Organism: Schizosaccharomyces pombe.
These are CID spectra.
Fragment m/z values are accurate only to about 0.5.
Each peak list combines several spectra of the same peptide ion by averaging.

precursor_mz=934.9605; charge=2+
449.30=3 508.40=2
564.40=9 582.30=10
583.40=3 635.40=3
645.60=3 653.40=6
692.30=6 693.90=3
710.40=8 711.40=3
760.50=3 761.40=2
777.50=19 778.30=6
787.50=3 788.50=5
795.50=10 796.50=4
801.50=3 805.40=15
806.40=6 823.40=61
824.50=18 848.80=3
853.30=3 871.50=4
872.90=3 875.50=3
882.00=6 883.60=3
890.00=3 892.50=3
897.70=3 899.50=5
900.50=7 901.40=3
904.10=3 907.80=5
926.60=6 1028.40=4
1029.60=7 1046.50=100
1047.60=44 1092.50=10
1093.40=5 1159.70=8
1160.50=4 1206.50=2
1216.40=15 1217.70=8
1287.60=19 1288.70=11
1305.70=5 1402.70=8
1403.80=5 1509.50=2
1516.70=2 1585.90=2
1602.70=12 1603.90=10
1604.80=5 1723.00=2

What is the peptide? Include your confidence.
HESLDAGLPGDNVGFNVK
Posterior probability: 99%

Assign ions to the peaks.
y10 1046.50 | b8 823.40 | y10 13C 1047.60 | y7 777.50 | y13 or b13-H2O 1287.60 | b8 13C 824.50 | y12 1216.40 | b8-H2O 805.40 | y16 1602.70 | b11 1092.50 | b5 582.30 | a8 795.50 | y5 564.40 | b7 710.40 | y14 1402.70 | y11 1159.70 | y10-NH3 1029.60 | b8-H2O 13C 806.40 | b7-H2O 692.30 | y14 13C 1403.80 | b13 1305.70 | b11 13C 1093.40 | y10-H2O 1028.40 | y11 13C 1160.50 | y8-NH3 875.50 | b5 13C 583.40 | y7-NH3 760.50 | b4-H2O 449.30 | b7 13C 711.40 | y8 892.50 | y16-NH3 1585.90 | b12 1206.50 | b17 1723.00

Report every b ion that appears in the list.
b5, b7, b8, b11, b12, b13 and b17.

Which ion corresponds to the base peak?
Peak m/z 1046.50 -> y10: the last 10 residues (PGDNVGFNVK), charge 1+.

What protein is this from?
Elongation factor 1-alpha-A (tef101, P0CT53), residues 294 to 311; the same sequence is also encoded elsewhere (other genes: 2).

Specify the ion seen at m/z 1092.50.
The ion at m/z 1092.50 is b11, corresponding to the first 11 residues (HESLDAGLPGD), charge 1+.